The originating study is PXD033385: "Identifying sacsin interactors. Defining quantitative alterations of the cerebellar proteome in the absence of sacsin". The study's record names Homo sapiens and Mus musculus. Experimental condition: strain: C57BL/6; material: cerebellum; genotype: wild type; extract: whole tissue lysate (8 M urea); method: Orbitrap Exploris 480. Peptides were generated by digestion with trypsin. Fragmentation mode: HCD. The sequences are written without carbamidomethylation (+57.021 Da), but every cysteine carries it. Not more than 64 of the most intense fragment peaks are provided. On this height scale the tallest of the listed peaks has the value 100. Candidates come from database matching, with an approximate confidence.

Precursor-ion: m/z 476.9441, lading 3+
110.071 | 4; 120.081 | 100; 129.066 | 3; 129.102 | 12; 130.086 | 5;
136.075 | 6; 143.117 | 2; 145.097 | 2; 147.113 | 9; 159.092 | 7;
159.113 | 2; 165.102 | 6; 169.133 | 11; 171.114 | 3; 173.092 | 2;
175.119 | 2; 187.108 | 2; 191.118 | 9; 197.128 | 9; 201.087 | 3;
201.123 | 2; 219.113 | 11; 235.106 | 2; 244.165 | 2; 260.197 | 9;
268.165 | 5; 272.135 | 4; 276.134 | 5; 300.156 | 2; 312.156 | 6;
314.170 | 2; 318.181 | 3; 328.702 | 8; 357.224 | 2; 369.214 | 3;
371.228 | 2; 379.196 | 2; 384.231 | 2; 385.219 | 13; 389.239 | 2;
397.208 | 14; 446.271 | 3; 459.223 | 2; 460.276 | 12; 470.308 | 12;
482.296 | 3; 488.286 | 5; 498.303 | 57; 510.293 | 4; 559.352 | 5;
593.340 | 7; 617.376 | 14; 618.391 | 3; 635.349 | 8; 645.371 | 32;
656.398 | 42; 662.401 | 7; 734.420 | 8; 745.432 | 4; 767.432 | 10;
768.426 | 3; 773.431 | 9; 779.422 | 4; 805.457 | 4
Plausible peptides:
  RDLLFQPVAELK, 0.99
Molecular formula: C66H109N17O18 | Calculated monoisotopic mass: 1427.8136 Da | Precursor error: -2.2 ppm | Explained intensity: 76% | Bonds covered: 9 of 11 | Protein match: ATP-dependent 6-phosphofructokinase, platelet type (Pfkp, Q9WUA3) | Residues: 724-735 | Precursor neutral mass: 1427.810 Da
Fragment ions: immonium F 120.081, y1-H2O 129.102, y1-NH3 130.086, int. VA-CO 143.117, y1 147.113, int. PV-CO 169.133, int. VA 171.114, int. AE-CO 173.092, int. PV 197.128, int. AE 201.087, y2 260.197, int. PVA 268.165, b2 272.135, int. FQ 276.134, int. VAE 300.156, int. AEL 314.170, y6^2+ 328.702, a3 357.224, y3-H2O 371.228, b3 385.219, y3 389.239, int. PVAE 397.208, y4 460.276, a4 470.308, b4 498.303, int. PVAEL 510.293, a5 617.376, b5 645.371, y6 656.398, a6 745.432, y7-NH3 767.432, b6 773.431
Probably mixed in: FAVFGLGNK [z=2] - b2 219.113, b3 318.181, y5 488.286, y6 635.349, y7 734.420, y8 805.457